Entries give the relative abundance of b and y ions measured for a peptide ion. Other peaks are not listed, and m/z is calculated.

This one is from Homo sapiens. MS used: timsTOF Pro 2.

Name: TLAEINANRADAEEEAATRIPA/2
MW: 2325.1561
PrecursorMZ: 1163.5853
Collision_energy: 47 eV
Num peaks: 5
699.415 45 y7
828.457 51 y8
1157.580 47 y11
1169.591 100 b11
1498.713 96 b14

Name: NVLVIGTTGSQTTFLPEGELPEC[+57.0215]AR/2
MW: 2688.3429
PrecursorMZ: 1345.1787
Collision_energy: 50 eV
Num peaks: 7
426.271 16 b4
539.355 17 b5
632.282 17 y5
697.424 17 b7
1157.526 100 y10
1419.748 67 b14
1532.832 16 b15

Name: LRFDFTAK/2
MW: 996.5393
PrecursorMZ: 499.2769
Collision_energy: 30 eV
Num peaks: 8
270.192 59 b2
466.266 10 y4
532.288 79 b4
581.293 26 y5
679.356 35 b5
728.361 20 y6
780.404 100 b6
851.441 52 b7

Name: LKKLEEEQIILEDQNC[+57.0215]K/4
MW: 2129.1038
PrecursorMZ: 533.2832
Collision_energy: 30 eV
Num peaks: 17
307.143 62 y2
370.281 14 b3
371.229 14 b6++
421.186 68 y3
435.750 69 b7++
499.779 100 b8++
549.245 76 y4
556.322 17 b9++
612.408 36 b5
612.864 82 b10++
664.272 93 y5
793.315 64 y6
870.493 46 b7
906.399 14 y7
998.552 31 b8
1111.636 31 b9
1224.720 54 b10

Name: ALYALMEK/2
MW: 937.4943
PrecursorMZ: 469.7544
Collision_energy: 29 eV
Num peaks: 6
348.192 100 b3
520.280 74 y4
591.317 30 y5
663.353 78 b6
754.380 85 y6
867.464 36 y7

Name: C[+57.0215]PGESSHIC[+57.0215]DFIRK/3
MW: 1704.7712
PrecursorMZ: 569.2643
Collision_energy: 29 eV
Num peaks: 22
258.091 25 b2
315.112 78 b3
378.142 26 b7++
416.298 12 y3
419.716 34 y6++
434.685 45 b8++
444.155 33 b4
476.258 15 y7++
544.787 52 y8++
563.366 33 y4
572.213 14 b10++
588.303 36 y9++
631.819 28 y10++
678.393 29 y5
696.340 34 y11++
724.851 100 y12++
755.278 24 b7
773.378 39 y13++
838.424 12 y6
951.508 28 y7
1088.567 6 y8
1262.631 14 y10

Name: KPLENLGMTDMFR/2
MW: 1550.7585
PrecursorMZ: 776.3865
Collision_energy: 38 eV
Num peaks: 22
226.155 26 b2
322.187 25 y2
339.239 42 b3
453.228 100 y3
468.282 33 b4
568.255 29 y4
582.325 31 b5
669.302 44 y5
695.409 46 b6
752.430 12 b7
800.343 34 y6
857.364 75 y7
883.471 24 b8
970.448 34 y8
984.518 5 b9
1084.491 24 y9
1099.545 36 b10
1213.534 27 y10
1230.586 13 b11
1326.618 49 y11
1377.654 6 b12
1423.671 31 y12

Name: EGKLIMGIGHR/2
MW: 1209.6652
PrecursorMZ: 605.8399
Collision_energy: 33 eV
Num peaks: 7
428.250 55 b4
539.305 74 y5
541.334 26 b5
670.345 78 y6
783.429 100 y7
896.513 18 y8
1036.561 40 b10

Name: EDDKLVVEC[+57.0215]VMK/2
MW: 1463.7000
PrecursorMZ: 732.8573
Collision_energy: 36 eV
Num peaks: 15
245.077 19 b2
278.153 28 y2
377.222 40 y3
488.199 52 b4
537.252 26 y4
601.283 100 b5
666.295 87 y5
700.351 51 b6
765.363 59 y6
799.420 25 b7
864.432 99 y7
977.516 74 y8
1105.611 30 y9
1187.561 20 b10
1220.638 34 y10

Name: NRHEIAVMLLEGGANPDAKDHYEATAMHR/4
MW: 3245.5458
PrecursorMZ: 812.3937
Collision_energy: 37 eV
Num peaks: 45
271.151 21 b2
325.672 10 b5++
361.191 79 b6++
410.725 86 b7++
443.218 5 y3
476.245 100 b8++
514.255 11 y4
532.787 84 b9++
537.253 17 b4
558.256 25 y9++
589.329 33 b10++
615.303 13 y5
650.337 10 b5
653.850 36 b11++
682.361 27 b12++
686.340 19 y6
710.872 34 b13++
715.336 14 y12++
721.374 5 b6
746.390 39 b14++
803.412 45 b15++
815.383 31 y7
820.442 37 b7
821.376 22 y14++
878.397 40 y15++
913.916 12 y16++
942.426 14 y17++
951.483 28 b8
970.937 38 y18++
978.446 17 y8
1035.458 82 y19++
1064.567 21 b9
1066.531 20 b20++
1092.000 28 y20++
1115.505 27 y9
1148.542 5 y21++
1177.651 17 b10
1214.063 36 y22++
1230.532 5 y10
1299.115 10 y24++
1306.694 13 b11
1358.627 21 y11
1420.737 7 b13
1429.664 5 y12
1641.744 14 y14

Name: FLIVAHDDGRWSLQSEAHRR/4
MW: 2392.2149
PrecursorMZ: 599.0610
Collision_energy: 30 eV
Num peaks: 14
261.160 42 b2
374.244 19 b3
468.279 30 y3
498.770 36 y8++
539.316 45 y4
562.796 9 b10++
635.326 100 y10++
668.359 44 y5
741.887 42 y12++
755.391 10 y6
796.435 19 b7
883.449 29 y7
911.462 63 b8
960.962 43 y16++

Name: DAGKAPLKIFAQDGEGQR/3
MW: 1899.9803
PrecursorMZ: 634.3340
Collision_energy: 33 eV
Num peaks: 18
360.199 49 y3
372.188 25 b4
430.696 14 y8++
443.225 42 b5
447.774 36 b9++
546.263 32 y5
560.773 38 y10++
661.290 13 y6
681.362 25 y12++
729.889 36 y13++
765.407 13 y14++
771.402 67 b15++
781.457 80 b8
789.349 48 y7
857.965 100 y16++
860.386 51 y8
1007.454 31 y9
1120.538 62 y10